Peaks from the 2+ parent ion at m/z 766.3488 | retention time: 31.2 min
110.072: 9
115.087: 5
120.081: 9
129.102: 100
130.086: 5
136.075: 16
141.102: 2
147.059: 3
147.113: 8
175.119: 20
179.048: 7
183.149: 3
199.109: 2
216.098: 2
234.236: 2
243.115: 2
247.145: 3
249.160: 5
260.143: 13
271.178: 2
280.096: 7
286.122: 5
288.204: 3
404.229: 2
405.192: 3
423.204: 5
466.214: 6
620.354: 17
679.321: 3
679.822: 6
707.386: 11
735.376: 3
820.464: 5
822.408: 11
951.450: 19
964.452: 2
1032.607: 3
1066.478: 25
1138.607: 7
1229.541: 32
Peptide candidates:
#1 [Carbamyl]-MKYDESDNAFIR, near certain, 99%
Elemental formula: C65H98N18O23S; Calculated monoisotopic mass: 1530.6773 Da; Precursor error: +3.8 ppm; Intensity explained: 44%; Bonds covered: 9 of 11; Species: Homo sapiens; Precursor neutral mass: 1530.683 Da
Peak assignments:
| m/z | ion |
|---|---|
| 175.119 | y1 |
| 288.204 | y2 |
| 620.354 | y5 |
| 735.376 | y6 |
| 822.408 | y7 |
| 951.450 | y8 |
| 1066.478 | y9 |
| 1229.541 | y10 |
| 679.321 | y11^2+ |
| 466.214 | b3 |
| 271.178 | y2-NH3 |
| 286.122 | b2-NH3 |
| 147.059 | a1 |
| 120.081 | F immonium |
| 136.075 | Y immonium |

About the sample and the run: The sample material stems from Homo sapiens. Sample details: material: lung tissue; clinical group: lung squamous cell carcinoma tumor; method: label-free LC-MS/MS, Q Exactive, basic reversed-phase fractionation; fraction: bRPLC fraction 06. Digestion was done with trypsin. Which fragmentation method? HCD.